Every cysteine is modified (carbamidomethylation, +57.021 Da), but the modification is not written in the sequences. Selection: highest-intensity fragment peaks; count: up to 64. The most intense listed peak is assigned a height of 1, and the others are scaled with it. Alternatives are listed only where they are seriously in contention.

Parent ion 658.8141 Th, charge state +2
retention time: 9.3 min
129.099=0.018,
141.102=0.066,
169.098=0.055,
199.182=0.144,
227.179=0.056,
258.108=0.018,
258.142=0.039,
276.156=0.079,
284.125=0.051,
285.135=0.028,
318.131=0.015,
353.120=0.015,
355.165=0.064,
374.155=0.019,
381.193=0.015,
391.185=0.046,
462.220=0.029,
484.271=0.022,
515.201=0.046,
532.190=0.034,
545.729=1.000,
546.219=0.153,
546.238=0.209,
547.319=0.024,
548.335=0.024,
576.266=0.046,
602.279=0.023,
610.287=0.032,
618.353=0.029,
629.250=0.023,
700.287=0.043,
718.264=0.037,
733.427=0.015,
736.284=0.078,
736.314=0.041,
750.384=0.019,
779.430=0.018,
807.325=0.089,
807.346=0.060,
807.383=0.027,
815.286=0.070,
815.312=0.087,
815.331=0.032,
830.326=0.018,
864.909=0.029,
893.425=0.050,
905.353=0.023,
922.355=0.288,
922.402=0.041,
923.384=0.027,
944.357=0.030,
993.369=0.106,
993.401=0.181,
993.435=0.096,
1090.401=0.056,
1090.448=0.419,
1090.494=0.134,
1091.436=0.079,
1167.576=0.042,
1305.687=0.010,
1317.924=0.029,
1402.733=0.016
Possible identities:
1) LLPADACNADEK (confidence 99%)
Mods: only the fixed ones; Theoretical neutral mass: 1315.6078 Da; Error: +4.4 ppm; Share of listed intensity explained: 59%; Bonds covered: 10 of 11; Stretches of unproven order: E11-K12
Fragment assignments:
  141.102 internal PA-CO
  169.098 internal PA
  199.182 a2
  227.179 b2
  258.108 internal ADA
  258.142 y2-H2O
  276.156 y2
  284.125 internal PAD
  355.165 internal PADA
  374.155 y3-NH3
  391.185 y3
  462.220 y4
  545.729 y10^2
  576.266 y5
  602.279 y11^2
  736.284 y6
  807.325 y7
  922.355 y8
  993.401 y9
  1090.448 y10

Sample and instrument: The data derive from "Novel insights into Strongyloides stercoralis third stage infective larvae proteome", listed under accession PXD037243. The sample analysed here came from Strongyloides stercoralis. Experimental condition: material: infective third-stage larvae (iL3); time: 3 days agar plate culture; extract: RapiGest SF in TEAB lysate, tryptic digest. Peptides were produced with trypsin as the protease. The spectra were recorded on TripleTOF 5600.